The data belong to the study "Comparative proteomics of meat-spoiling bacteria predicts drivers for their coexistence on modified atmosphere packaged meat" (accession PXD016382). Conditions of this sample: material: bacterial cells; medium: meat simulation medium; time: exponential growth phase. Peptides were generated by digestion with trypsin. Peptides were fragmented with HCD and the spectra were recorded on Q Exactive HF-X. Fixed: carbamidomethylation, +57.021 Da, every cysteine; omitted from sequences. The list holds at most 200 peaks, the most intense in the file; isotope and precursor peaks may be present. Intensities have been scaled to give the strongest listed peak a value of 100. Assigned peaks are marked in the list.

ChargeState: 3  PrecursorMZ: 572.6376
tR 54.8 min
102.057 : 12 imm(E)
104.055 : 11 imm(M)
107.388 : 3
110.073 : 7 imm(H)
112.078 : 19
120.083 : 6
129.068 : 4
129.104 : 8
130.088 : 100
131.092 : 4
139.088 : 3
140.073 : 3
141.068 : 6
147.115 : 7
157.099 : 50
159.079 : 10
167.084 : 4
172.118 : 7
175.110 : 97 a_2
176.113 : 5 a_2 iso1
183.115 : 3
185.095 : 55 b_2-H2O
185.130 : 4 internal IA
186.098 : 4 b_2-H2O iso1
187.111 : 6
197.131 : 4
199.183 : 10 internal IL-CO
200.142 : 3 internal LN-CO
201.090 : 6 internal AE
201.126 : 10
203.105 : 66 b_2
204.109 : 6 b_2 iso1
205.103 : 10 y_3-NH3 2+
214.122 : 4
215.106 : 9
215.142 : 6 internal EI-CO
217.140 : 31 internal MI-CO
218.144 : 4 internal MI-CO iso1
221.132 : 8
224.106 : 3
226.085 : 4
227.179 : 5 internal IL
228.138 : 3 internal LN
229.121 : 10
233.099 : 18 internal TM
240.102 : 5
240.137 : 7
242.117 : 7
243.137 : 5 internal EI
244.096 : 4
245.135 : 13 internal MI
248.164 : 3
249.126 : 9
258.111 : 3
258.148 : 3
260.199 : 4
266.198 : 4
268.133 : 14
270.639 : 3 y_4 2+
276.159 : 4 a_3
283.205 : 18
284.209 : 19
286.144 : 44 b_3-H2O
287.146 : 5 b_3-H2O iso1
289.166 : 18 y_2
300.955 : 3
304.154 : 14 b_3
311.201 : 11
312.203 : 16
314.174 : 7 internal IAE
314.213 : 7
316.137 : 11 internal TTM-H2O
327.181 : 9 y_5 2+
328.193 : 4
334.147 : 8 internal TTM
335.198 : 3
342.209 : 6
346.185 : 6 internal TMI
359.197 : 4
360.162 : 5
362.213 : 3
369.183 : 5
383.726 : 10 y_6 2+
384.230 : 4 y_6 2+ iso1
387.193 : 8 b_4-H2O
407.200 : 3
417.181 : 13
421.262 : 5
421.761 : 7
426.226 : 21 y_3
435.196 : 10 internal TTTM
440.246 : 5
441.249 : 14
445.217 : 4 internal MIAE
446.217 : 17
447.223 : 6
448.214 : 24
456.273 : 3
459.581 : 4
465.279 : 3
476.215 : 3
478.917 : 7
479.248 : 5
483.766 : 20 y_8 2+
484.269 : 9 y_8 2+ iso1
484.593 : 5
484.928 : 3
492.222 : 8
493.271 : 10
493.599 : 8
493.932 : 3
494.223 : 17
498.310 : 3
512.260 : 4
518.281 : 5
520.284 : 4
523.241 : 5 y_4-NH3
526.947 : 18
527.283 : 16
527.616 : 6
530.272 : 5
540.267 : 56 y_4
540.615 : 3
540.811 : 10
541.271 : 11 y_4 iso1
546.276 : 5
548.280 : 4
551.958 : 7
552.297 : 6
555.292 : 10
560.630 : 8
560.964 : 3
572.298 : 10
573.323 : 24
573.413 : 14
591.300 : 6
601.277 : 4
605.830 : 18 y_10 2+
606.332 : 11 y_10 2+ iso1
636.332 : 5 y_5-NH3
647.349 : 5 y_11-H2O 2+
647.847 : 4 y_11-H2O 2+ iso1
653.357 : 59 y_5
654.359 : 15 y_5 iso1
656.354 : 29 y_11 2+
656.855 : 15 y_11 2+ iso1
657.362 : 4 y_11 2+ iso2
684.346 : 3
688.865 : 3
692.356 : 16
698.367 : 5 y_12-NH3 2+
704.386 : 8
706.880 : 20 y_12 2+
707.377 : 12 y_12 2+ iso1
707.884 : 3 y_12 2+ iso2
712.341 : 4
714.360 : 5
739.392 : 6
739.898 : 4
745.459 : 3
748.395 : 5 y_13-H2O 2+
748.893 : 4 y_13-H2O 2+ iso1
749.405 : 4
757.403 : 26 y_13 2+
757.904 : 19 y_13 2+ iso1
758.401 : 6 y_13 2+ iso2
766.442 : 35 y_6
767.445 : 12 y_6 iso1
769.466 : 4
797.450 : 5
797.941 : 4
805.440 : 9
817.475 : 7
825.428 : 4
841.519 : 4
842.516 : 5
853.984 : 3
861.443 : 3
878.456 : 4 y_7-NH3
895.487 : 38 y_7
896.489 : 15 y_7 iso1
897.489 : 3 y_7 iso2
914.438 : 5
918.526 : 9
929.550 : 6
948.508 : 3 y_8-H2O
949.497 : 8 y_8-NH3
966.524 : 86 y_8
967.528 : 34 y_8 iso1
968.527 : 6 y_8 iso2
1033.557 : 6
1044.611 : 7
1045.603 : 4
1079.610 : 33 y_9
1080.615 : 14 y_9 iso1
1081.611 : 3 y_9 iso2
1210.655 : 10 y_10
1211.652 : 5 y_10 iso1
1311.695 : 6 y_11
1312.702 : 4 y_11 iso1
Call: TTTTTMIAEILNHNR, 99%
Mods: none
Chemical formula: C71H122N22O25S
Precursor error: +13.8 ppm
Bond coverage: 12 of 14
Protein: UDP-N-acetylmuramoylalanine--D-glutamate ligase (murD, A0AAW8REG1)
Residues: 124-138
Measured neutral mass: 1714.891 Da
Residues the ladder does not order: N14-R15